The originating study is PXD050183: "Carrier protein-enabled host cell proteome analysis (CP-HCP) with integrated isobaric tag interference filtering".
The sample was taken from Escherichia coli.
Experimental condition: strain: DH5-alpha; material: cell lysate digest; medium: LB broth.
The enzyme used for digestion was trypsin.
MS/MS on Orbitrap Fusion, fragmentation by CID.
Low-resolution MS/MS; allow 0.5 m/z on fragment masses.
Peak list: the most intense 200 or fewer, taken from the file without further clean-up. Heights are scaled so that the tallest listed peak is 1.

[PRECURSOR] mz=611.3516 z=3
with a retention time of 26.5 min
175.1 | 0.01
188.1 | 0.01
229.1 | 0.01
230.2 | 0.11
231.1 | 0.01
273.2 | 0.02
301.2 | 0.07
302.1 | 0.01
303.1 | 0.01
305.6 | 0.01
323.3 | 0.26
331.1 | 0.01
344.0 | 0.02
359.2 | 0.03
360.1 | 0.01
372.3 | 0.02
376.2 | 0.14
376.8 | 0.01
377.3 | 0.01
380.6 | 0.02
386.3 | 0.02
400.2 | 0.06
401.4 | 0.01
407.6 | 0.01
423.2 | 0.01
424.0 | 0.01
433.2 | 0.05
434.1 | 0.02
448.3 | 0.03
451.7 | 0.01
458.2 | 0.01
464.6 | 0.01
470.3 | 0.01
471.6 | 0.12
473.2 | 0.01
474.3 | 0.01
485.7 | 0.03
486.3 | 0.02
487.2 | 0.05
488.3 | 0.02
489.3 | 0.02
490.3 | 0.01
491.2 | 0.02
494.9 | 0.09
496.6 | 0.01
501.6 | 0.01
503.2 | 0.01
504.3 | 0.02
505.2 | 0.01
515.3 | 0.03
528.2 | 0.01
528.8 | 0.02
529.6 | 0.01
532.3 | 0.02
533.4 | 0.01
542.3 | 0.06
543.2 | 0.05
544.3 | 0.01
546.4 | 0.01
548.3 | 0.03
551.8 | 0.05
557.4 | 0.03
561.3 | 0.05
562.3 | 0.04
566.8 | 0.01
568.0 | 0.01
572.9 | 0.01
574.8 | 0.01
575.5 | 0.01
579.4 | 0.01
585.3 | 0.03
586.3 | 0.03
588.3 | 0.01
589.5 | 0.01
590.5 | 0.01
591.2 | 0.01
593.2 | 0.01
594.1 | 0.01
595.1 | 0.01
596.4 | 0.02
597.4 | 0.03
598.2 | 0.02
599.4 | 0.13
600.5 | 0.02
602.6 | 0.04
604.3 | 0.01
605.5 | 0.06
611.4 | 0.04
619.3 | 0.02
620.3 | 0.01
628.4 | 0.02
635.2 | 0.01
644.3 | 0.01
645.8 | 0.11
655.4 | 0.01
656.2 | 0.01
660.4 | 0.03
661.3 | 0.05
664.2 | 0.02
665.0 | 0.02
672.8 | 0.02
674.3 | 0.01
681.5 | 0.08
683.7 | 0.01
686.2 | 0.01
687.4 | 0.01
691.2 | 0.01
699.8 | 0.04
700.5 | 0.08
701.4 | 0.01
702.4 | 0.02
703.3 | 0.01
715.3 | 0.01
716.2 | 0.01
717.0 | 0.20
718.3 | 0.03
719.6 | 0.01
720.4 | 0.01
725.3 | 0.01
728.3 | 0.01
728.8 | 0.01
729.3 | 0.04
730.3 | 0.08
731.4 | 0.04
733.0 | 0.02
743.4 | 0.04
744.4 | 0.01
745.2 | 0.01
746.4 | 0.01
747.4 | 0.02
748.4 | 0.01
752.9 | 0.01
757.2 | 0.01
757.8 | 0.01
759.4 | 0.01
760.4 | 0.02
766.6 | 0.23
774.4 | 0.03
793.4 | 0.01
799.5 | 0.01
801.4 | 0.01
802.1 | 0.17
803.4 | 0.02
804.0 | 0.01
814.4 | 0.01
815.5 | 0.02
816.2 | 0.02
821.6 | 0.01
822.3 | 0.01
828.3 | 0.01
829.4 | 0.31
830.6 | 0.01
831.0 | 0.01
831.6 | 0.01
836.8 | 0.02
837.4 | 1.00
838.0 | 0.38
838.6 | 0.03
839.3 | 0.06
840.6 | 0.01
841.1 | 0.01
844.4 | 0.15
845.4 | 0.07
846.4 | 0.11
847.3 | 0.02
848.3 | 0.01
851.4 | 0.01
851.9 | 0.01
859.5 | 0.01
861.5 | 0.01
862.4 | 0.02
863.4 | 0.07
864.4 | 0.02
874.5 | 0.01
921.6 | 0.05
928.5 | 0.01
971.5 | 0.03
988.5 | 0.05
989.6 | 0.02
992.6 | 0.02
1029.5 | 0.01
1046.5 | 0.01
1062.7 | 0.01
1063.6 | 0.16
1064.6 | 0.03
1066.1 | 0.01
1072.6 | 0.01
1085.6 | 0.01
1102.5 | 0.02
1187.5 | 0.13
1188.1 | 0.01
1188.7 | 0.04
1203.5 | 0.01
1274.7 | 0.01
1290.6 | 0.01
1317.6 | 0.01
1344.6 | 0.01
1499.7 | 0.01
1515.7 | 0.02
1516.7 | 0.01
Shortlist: {"[TMT6plex]-AVAAGMNPMDLK[TMT6plex]R": 0.99}
Calculated monoisotopic mass: 1831.0214 Da | Error: +6.3 ppm | Explained intensity: 34% | Bonds covered: 10 of 12 | Measured neutral mass: 1831.033 Da | Order not shown by the fragments: M9-D10, L11-K12
Identified fragments:
ion	m/z
a1	273.2
b1	301.2
y3(2+)	323.3
a2	372.3
b2	400.2
b2 M+1	401.4
b8(2+)	471.6
y6(2+)	494.9
y2-17	515.3
b4	542.3
y7(2+)	551.8
b10-18(2+)	585.3
b5	599.4
b5 M+1	600.5
y9(2+)	645.8
y10(2+)	681.5
y11(2+)	717.0
b6	730.3
b6 M+1	731.4
y4-17	743.4
y4-17 M+1	744.4
y12(2+)	766.6
b12(2+)	829.4
b7	844.4
b7 M+1	845.4
y6-17	971.5
y6	988.5
y6 M+1	989.6
b10	1187.5